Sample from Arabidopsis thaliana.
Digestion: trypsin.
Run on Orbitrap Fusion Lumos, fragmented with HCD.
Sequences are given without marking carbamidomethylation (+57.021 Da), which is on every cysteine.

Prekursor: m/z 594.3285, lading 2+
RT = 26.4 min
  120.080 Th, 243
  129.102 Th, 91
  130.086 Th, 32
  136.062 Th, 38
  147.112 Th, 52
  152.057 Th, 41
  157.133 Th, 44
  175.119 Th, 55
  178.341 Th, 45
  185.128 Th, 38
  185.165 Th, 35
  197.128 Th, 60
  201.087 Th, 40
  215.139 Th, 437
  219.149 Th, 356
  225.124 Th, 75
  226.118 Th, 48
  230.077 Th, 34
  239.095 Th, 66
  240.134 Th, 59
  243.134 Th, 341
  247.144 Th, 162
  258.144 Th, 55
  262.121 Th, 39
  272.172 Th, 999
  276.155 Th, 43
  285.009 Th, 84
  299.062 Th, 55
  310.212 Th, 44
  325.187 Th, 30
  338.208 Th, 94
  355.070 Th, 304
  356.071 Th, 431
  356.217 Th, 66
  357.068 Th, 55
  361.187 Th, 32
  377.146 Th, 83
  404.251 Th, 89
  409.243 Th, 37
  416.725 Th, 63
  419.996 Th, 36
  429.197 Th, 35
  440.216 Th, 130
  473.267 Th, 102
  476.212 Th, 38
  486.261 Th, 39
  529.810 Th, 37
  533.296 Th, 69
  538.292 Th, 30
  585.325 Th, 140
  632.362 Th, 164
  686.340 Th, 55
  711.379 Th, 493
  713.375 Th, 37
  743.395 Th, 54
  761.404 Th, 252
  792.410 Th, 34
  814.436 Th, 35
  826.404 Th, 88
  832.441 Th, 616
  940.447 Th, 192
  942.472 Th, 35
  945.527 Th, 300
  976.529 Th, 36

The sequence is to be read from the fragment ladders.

The precursor's neutral mass is 1186.642 Da, given m/z 594.3285 and charge 2+.

For the y series, read from the C-terminus and start from water plus a proton (19.018):
y1 147.112: +128.094 = K
y2 276.155: +129.043 = E
y3 404.251: +128.096 = K
y4 533.296: +129.045 = E
y5 632.362: +99.066 = V
y6 761.404: +129.042 = E
y7 832.441: +71.037 = A
y8 945.527: +113.086 = L/I
Last y -> MH+ (whole peptide): 242.12 = possibly E + L/I, or K + N (order not shown)

b ions read from the N-terminal end; the starting point is a proton (1.007):
b2 243.134: +242.127 = possibly E + L/I, or K + N (order not shown)
b3 356.217: +113.083 = L/I

Result: <242.127>LAEVEKEK, incomplete where a mass is shown. L is written for L/I.

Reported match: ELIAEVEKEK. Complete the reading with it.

242.127: EL, 242.127 by calculation
Its calculated mass is 1186.645 Da, and the precursor gives 1186.642.

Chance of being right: 0.99
Assigned peaks:
m/z 147.112: y1
m/z 276.155: y2
m/z 404.251: y3
m/z 533.296: y4
m/z 632.362: y5
m/z 761.404: y6
m/z 832.441: y7
m/z 416.725: y7 2+
m/z 945.527: y8
m/z 473.267: y8 2+
m/z 529.810: y9 2+
m/z 243.134: b2
m/z 356.217: b3
m/z 129.102: y1-H2O
m/z 130.086: y1-NH3
m/z 258.144: y2-H2O
m/z 743.395: y6-H2O
m/z 814.436: y7-H2O
m/z 225.124: b2-H2O
m/z 338.208: b3-H2O
m/z 409.243: b4-H2O
m/z 538.292: b5-H2O
m/z 215.139: a2
m/z 585.325: precursor-H2O 2+
m/z 429.197: AEVE internal
Apparently also in the isolation window: VFNDPQVDPR, 2+, precursor 593.79. Ions: y1 175.119, b2 247.144, y2 272.172, b3 361.187, b4 476.212, y6 711.379, y7 826.404, y8 940.447